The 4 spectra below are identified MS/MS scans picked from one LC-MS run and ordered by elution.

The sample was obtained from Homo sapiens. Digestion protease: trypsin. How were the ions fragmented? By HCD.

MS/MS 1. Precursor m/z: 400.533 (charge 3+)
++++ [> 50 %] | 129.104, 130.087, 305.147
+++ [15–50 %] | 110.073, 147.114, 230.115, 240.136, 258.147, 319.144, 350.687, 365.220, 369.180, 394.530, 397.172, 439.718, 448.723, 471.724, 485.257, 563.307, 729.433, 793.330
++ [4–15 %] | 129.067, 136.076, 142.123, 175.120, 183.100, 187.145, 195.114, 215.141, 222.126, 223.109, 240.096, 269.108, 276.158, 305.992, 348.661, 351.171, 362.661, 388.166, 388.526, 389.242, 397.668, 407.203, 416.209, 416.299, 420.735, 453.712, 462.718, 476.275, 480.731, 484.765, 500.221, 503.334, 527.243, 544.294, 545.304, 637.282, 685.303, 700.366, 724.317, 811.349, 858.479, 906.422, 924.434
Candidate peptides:
- [Gln->pyro-Glu]-QKEMHSSLEK 99%
Explained intensity: 65% | From protein: PHD finger protein 21A (PHF21A, Q96BD5)
Peaks accounted for: 110.073 is immonium H; 129.104 is y1-H2O; 130.087 is y1-NH3; 147.114 is y1; 222.126 is b2-H2O; 223.109 is b2-NH3; 240.136 is b2; 258.147 is y2-H2O; 269.108 is internal-MH; 276.158 is y2; 319.144 is b5(2+); 350.687 is y6(2+); 351.171 is b3-H2O; 362.661 is b6(2+); 369.180 is b3; 389.242 is y3; 394.530 is prec-H2O(3+); 397.172 is b7-H2O(2+); 397.668 is b7-NH3(2+); 407.203 is y7-H2O(2+); 416.209 is y7(2+); 453.712 is b8-H2O(2+); 462.718 is b8(2+); 471.724 is y8-H2O(2+); 476.275 is y4; 480.731 is y8(2+); 500.221 is b4; 527.243 is b9(2+); 563.307 is y5; 637.282 is b5; 700.366 is y6; 724.317 is b6; 793.330 is b7-H2O; 811.349 is b7; 906.422 is b8-H2O; 924.434 is b8

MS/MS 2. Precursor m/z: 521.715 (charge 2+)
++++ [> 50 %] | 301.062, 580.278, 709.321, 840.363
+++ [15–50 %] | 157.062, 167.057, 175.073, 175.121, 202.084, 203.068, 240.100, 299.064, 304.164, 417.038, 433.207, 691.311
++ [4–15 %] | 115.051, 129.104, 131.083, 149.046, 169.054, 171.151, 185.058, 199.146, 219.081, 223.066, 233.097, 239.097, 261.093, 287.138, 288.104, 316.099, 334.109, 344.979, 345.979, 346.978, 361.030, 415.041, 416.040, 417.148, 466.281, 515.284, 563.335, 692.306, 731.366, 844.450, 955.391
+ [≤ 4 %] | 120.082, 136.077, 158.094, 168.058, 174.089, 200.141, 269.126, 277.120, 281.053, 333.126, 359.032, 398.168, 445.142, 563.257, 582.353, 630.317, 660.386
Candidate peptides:
- SN[Deamidated]MEFEER 99%
Explained intensity: 52% | From protein: High mobility group protein 20A (HMG20A, Q9NP66)
Peaks accounted for: 120.082 is immonium F; 158.094 is y1-NH3; 175.073 is a2; 175.121 is y1; 185.058 is b2-H2O; 203.068 is b2; 233.097 is internal-ME-CO; 261.093 is internal-ME; 277.120 is internal-EF; 287.138 is y2-NH3; 304.164 is y2; 316.099 is b3-H2O; 334.109 is b3; 433.207 is y3; 445.142 is b4-H2O; 563.257 is y4-NH3; 580.278 is y4; 691.311 is y5-H2O; 709.321 is y5; 840.363 is y6; 955.391 is y7

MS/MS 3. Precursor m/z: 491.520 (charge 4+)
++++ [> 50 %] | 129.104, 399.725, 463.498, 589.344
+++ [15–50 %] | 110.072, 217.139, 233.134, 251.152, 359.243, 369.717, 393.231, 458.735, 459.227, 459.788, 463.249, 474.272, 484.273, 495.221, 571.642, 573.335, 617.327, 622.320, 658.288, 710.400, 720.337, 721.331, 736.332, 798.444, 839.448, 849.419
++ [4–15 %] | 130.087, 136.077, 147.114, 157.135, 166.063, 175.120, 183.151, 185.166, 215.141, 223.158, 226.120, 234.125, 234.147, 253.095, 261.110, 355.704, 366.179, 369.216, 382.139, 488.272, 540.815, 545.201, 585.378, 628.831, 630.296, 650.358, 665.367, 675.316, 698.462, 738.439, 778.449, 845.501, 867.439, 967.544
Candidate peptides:
- LHDEYKPLKEHVDALR 99%
Explained intensity: 53% | From protein: Zinc finger C4H2 domain-containing protein (ZC4H2, Q9NQZ6)
Peaks accounted for: 110.072 is immonium H; 136.077 is immonium Y; 175.120 is y1; 223.158 is a2; 251.152 is b2; 253.095 is internal-HD; 355.704 is y6(2+); 359.243 is y3; 366.179 is b3; 382.139 is internal-HDE; 393.231 is y10(3+); 463.249 is y15(4+); 463.498 is y15(4+)+i; 474.272 is y4; 484.273 is y8(2+); 495.221 is b4; 540.815 is y9(2+); 545.201 is internal-HDEY; 571.642 is y14(3+); 573.335 is y5; 589.344 is y10(2+); 617.327 is y15(3+); 630.296 is a5; 658.288 is b5; 710.400 is y6; 839.448 is y7; 967.544 is y8

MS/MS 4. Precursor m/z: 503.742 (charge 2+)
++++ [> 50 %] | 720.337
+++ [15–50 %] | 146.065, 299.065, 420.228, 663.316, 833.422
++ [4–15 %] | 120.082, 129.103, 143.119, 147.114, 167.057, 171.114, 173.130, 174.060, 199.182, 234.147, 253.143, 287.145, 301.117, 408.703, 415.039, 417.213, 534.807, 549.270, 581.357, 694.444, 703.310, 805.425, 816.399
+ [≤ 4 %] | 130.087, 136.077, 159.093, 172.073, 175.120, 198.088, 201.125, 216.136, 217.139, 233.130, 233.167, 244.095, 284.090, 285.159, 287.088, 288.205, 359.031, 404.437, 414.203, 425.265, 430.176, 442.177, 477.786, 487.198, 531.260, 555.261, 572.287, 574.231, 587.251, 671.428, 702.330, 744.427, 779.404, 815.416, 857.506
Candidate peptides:
- [Acetyl]-MLGNEWSK 99%
Explained intensity: 71% | From protein: High mobility group protein 20A (HMG20A, Q9NP66)
Peaks accounted for: 129.103 is y1-H2O; 130.087 is y1-NH3; 143.119 is internal-LG-CO; 146.065 is a1; 147.114 is y1; 159.093 is immonium W; 171.114 is internal-LG; 172.073 is internal-GN; 174.060 is b1; 216.136 is y2-H2O; 234.147 is y2; 244.095 is internal-NE; 285.159 is internal-LGN; 287.145 is b2; 301.117 is internal-GNE; 408.703 is y7-NH3(2+); 414.203 is internal-LGNE; 417.213 is y7(2+); 420.228 is y3; 430.176 is internal-NEW; 487.198 is internal-GNEW; 531.260 is y4-H2O; 549.270 is y4; 587.251 is b5; 663.316 is y5; 702.330 is y6-H2O; 703.310 is y6-NH3; 720.337 is y6; 815.416 is y7-H2O; 816.399 is y7-NH3; 833.422 is y7